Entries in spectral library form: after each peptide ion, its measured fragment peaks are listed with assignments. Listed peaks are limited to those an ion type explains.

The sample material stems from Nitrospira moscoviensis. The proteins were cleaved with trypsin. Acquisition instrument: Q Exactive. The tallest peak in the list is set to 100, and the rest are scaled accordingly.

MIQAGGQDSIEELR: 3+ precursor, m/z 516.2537
129.065 [19] internal-AG
175.118 [59] y1
200.102 [11] internal-QA
217.135 [62] a2
245.129 [14] b2
288.202 [67] y2
373.189 [14] b3
417.246 [25] y3
546.284 [100] y4
659.368 [27] y5
746.404 [36] y6
861.416 [18] y7
Confidence: high, 99%

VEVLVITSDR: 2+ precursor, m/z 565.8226
84.045 [17] immonium E-H2O
86.097 [100] immonium L/I
88.040 [5] immonium D
102.055 [14] immonium E
112.087 [9] immonium R-NH3
129.111 [7] immonium R
158.092 [7] y1-NH3
175.118 [53] y1
201.122 [44] a2
229.117 [85] b2
328.185 [25] b3
441.267 [9] b4
478.221 [14] y4
591.307 [33] y5
690.374 [34] y6
803.457 [27] y7
902.523 [24] y8
Confidence: high, 99%

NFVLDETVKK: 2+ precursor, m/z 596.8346
84.045 [4] immonium E-H2O
84.082 [24] immonium K-NH3
86.097 [29] immonium L/I
87.056 [7] a1
88.040 [12] immonium D
101.108 [3] immonium K
102.056 [2] immonium E
120.081 [44] immonium F
129.103 [55] y1-H2O
130.087 [10] y1-NH3
147.113 [18] y1
173.129 [3] internal-TV-CO
185.165 [14] internal-VL-CO
201.124 [3] internal-TV
213.160 [5] internal-VL
219.149 [9] internal-FV-CO
228.171 [6] internal-VK
229.120 [3] internal-LD
234.124 [100] a2
245.093 [3] b2-NH3
247.145 [3] internal-FV
257.198 [4] y2-H2O
262.119 [41] b2
275.208 [19] y2
312.155 [3] internal-ETV-H2O
328.186 [2] internal-VLD
330.168 [2] internal-ETV
343.176 [4] b3-H2O
344.162 [4] b3-NH3
358.164 [3] internal-LDE
361.187 [24] b3
374.277 [6] y3
445.196 [3] internal-DETV
457.229 [2] internal-VLDE
459.210 [3] internal-LDET
475.327 [5] y4
586.359 [2] y5-H2O
604.373 [8] y5
701.381 [2] y6-H2O
719.398 [13] y6
832.479 [29] y7
931.547 [18] y8
Confidence: high, 99%

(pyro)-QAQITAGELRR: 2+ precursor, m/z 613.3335
86.097 [87] immonium L/I
101.071 [28] immonium Q
102.055 [11] immonium E
112.087 [22] immonium R-NH3
155.081 [7] a2
157.109 [5] y1-H2O
158.092 [5] y1-NH3
175.118 [63] y1
183.076 [9] b2
283.140 [6] a3
300.154 [41] internal-GEL
311.133 [100] b3
396.223 [12] a4
401.728 [13] y7^2+
424.218 [10] b4
427.277 [5] y3-NH3
444.302 [6] y3
458.271 [9] y8^2+
507.256 [15] b5-H2O
522.299 [4] y9^2+
525.266 [9] b5
604.328 [10] precursor-H2O^2+
604.824 [13] precursor-NH3^2+
630.366 [6] y5
684.377 [22] y6-NH3
701.401 [10] y6
785.424 [32] y7-NH3
802.444 [11] y7
898.504 [8] y8-NH3
Confidence: high, 99%

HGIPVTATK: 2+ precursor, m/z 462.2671
70.066 [12] immonium P
72.081 [6] immonium V
74.060 [19] immonium T
84.081 [25] immonium K-NH3
86.097 [11] immonium L/I
101.107 [4] immonium K
110.071 [100] immonium H
129.102 [34] y1-H2O
130.086 [20] y1-NH3
145.097 [2] internal-TA-CO
147.112 [37] y1
167.092 [5] a2
169.133 [8] internal-PV-CO
173.092 [4] internal-TA
195.087 [65] b2
197.127 [7] internal-PV
203.116 [3] b4^2+
230.148 [8] y2-H2O
248.159 [22] y2
268.163 [2] internal-GIP
274.137 [2] internal-TAT
290.159 [33] b3-H2O
294.167 [6] b6-H2O^2+
298.174 [7] internal-PVT
301.185 [2] y3-H2O
303.172 [2] b6^2+
308.170 [41] b3
319.196 [9] y3
329.687 [3] b7-H2O^2+
369.213 [6] internal-PVTA
402.233 [4] y4-H2O
405.224 [2] b4
420.243 [12] y4
453.261 [6] precursor-H2O^2+
470.258 [4] internal-PVTAT
504.291 [6] b5
587.331 [8] b6-H2O
598.351 [5] y6-H2O
605.336 [3] b6
616.363 [27] y6
648.378 [3] a7
658.361 [2] b7-H2O
676.372 [6] b7
786.468 [6] y8
Confidence: high, 99%